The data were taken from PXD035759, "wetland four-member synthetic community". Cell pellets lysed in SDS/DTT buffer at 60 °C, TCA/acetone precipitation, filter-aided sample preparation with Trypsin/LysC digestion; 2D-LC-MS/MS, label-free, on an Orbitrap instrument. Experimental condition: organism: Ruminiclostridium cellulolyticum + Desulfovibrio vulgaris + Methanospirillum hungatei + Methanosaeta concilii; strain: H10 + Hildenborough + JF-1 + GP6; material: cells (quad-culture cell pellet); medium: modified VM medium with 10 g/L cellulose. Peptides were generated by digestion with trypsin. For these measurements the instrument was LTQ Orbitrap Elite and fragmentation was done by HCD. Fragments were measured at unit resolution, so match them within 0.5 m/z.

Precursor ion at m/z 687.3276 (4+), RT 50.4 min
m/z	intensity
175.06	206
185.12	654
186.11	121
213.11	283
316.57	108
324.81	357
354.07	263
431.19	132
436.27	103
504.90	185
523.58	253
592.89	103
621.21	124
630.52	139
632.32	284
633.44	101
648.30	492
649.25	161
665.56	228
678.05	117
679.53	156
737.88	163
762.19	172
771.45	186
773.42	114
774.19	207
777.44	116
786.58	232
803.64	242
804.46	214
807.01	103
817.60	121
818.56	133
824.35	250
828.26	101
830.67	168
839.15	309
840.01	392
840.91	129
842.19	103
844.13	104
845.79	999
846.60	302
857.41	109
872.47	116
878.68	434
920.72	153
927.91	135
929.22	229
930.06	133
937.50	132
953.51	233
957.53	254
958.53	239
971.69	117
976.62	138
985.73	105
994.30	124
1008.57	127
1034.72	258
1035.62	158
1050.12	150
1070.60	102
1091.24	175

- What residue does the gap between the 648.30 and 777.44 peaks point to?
  Spacing 129.14 -> glutamate (E), residue mass 129.04.

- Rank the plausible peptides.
  LVSEHIYDLAMMSHQTLEPDAM[Oxidation]AK
Probability correct: 99%

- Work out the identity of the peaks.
  a2 185.12
b2 213.11
y6^2 324.81
y4 436.27
y6 648.30
y6+i 649.25
b6 679.53
y13^2 737.88
y7 777.44
y14^2 803.64
b7-18 824.35
y15^2 839.15
y22^3 845.79
b15^2 or y23^3 878.68
b16^2 929.22
b8 957.53
b17^2 985.73
y18^2 1034.72
b18^2 1050.12
b9 1070.60
y19^2 1091.24

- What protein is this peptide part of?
  Heat shock protein Hsp90 (Ccel_0492, B8I6I2, Ruminiclostridium cellulolyticum), residues 598 to 621.

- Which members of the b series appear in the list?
  b2, b6, b8, b9, b16, b17 and b18.

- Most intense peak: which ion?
  The peak at m/z 845.79 is the ion y22^3, which here means the last 22 residues (SEHIYDLAMMSHQTLEPDAMAK), charge 3+.